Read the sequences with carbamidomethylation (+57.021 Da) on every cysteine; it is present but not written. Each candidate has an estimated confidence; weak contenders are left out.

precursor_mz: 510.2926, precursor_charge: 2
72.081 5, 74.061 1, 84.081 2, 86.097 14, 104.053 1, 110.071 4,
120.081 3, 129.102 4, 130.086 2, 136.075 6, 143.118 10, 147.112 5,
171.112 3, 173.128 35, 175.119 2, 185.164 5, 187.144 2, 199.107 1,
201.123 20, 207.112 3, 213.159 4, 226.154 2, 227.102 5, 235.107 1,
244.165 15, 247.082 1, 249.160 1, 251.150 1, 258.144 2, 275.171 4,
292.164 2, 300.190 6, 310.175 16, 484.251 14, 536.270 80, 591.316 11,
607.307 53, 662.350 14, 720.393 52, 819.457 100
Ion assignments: 72.08 imm(V); 84.08 imm(K-NH3); 86.10 imm(L/I); 129.10 y1-H2O; 130.09 y1-NH3; 136.08 imm(Y); 147.11 y1; 173.13 a2; 185.16 internal-IV-CO; 199.11 internal-PE-CO; 201.12 b2; 213.16 internal-IV; 227.10 internal-PE; 292.16 y2-H2O; 300.19 b3; 310.18 y2; 536.27 y4; 607.31 y5; 720.39 y6; 819.46 y7
Ranking:
1. SIVLAPEYK (confident)
PTMs: none
Precursor error: +0.7 ppm
Bond coverage: 6 of 8
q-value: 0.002
Observed mass: 1018.571 Da
Residues whose order the peaks leave open: S1-I2, P6-E7

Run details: Taxonomy: Solanum tuberosum. Experimental condition: material: recombinant protein (GST-StBPA) in vitro kinase reaction; treatment: MBP-StBAK1 kinase domain. The proteins had been digested by trypsin. MS used: Q Exactive.